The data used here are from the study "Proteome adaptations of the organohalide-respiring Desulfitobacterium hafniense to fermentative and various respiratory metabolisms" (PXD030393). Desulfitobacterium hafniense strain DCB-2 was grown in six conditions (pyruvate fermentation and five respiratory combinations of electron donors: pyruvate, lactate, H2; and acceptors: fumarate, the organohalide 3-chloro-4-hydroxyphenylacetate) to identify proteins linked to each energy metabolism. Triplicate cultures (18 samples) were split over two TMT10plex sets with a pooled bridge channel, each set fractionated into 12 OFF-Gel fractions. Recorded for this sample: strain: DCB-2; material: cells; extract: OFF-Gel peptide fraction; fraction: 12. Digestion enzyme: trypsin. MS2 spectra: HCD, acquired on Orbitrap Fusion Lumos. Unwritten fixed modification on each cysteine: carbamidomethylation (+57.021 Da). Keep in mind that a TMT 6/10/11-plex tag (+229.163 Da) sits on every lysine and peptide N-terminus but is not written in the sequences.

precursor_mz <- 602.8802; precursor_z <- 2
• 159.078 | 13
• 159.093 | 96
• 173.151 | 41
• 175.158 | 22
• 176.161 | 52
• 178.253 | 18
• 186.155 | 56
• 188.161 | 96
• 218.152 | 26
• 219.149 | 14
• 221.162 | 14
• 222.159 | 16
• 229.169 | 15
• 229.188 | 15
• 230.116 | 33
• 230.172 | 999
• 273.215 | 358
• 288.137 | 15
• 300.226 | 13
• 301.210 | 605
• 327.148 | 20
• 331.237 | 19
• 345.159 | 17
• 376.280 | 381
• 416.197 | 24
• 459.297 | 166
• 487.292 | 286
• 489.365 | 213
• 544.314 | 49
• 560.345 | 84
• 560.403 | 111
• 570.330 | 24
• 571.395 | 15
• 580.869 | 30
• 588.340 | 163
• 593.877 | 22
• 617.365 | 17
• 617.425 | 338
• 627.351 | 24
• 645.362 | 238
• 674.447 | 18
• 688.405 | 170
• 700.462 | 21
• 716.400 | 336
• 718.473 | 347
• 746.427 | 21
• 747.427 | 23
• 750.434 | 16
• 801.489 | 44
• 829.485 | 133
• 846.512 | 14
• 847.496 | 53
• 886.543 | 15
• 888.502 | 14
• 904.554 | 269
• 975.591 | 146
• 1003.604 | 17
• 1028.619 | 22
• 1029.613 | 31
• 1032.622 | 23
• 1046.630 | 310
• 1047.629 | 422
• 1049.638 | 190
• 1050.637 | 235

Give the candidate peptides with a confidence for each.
{"AWTGALK": "99%"}

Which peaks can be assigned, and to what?
int. TG = 159.078 | imm(W) = 159.093 | int. TGA = 230.116 | tag ion = 230.172 | a(1) = 273.215 | int. WT = 288.137 | b(1) = 301.210 | int. WTG-H2O = 327.148 | int. WTG = 345.159 | y(1) = 376.280 | int. WTGA = 416.197 | a(2) = 459.297 | b(2) = 487.292 | y(2) = 489.365 | a(3) = 560.345 | y(3) = 560.403 | b(3)-H2O = 570.330 | b(3) = 588.340 | parent-H2O^2 = 593.877 | a(4) = 617.365 | y(4) = 617.425 | b(4)-H2O = 627.351 | b(4) = 645.362 | a(5) = 688.405 | y(5)-H2O = 700.462 | b(5) = 716.400 | y(5) = 718.473 | a(6) = 801.489 | b(6) = 829.485 | y(6)-H2O = 886.543 | y(6) = 904.554

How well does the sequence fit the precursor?
The m/z should be 602.8763 in theory, so the error is +6.4 ppm.